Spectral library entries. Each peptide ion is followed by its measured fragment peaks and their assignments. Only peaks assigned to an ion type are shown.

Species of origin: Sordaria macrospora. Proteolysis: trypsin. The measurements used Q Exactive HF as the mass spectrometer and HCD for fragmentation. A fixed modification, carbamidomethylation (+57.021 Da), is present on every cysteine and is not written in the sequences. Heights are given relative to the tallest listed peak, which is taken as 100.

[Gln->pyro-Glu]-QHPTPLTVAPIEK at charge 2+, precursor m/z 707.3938
110.072:10 (imm(H)) | 129.103:15 (y1-18) |
130.087:6 (y1-17) | 147.114:14 (y1) |
171.114:21 (VA internal) | 181.098:5 (PT-18 internal) |
183.150:22 (PL-28 internal) | 199.108:15 (PT internal) |
211.145:18 (PL internal) | 221.104:56 (a2) |
249.099:100 (b2) | 258.145:13 (y2-18) |
276.156:14 (y2) | 312.193:10 (TPL internal) |
340.187:6 (PIE internal) | 346.151:6 (b3) |
389.238:4 (y3) | 429.189:14 (b4-18) |
447.201:24 (b4) | 482.297:5 (PLTVA internal) |
486.292:52 (y4) | 557.330:25 (y5) |
656.401:4 (y6) | 740.369:5 (b7-18) |
757.446:14 (y7) | 839.438:5 (b8-18) |
928.485:13 (b9) | 967.586:43 (y9) |
1068.642:6 (y10) | 1165.680:17 (y11)
Probability: 0.99

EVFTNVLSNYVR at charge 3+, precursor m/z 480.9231
120.081:65 (imm(F)) | 136.076:16 (imm(Y)) |
175.120:26 (y1) | 201.124:20 (a2) |
202.082:13 (SN internal) | 216.098:13 (TN internal) |
221.130:4 (FT-28 internal) | 229.119:6 (b2) |
231.113:11 (FT-18 internal) | 249.123:5 (FT internal) |
257.162:4 (y2-17) | 274.186:9 (y2) |
315.167:5 (TNV internal) | 345.156:7 (FTN-18 internal) |
358.178:3 (b3-18) | 363.166:7 (FTN internal) |
365.147:6 (SNY internal) | 376.187:3 (b3) |
437.251:7 (y3) | 459.225:4 (b4-18) |
534.265:4 (y4-17) | 551.293:15 (y4) |
573.266:11 (b5-18) | 591.279:4 (b5) |
621.298:6 (y5-17) | 638.327:100 (y5) |
733.402:4 (y6-18) | 751.409:30 (y6)
Probability: 0.99

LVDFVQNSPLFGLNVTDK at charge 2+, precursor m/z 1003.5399
147.113:6 (y1) | 185.165:47 (a2) |
213.160:35 (b2) | 219.149:12 (FV-28 internal) |
228.134:17 (VQ internal) | 235.108:30 (DF-28 internal) |
243.109:10 (QN internal) | 247.145:6 (FV internal) |
262.141:12 (y2) | 263.103:39 (DF internal) |
285.155:10 (GLN internal) | 328.187:100 (b3) |
362.171:58 (VDF internal) | 363.187:42 (y3) |
447.262:38 (a4) | 461.239:12 (VDFV internal) |
462.254:13 (y4) | 475.257:50 (b4) |
528.320:5 (PLFGL internal) | 546.327:11 (a5) |
574.321:13 (b5) | 576.300:42 (y5) |
746.404:52 (y7) | 893.472:39 (y8) |
1086.582:11 (y10-17) | 1103.612:94 (y10) |
1190.645:44 (y11) | 1287.654:12 (y12-17) |
1304.680:43 (y12) | 1415.726:39 (y13-17) |
1432.747:30 (y13) | 1531.813:19 (y14)
Probability: 0.99

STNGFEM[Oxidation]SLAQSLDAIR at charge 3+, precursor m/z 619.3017
175.119:41 (y1) | 288.203:100 (y2) |
359.240:22 (y3) | 360.154:21 (b4) |
474.267:20 (y4) | 674.384:41 (y6) |
802.439:17 (y7) | 873.477:28 (y8)
Probability: 0.99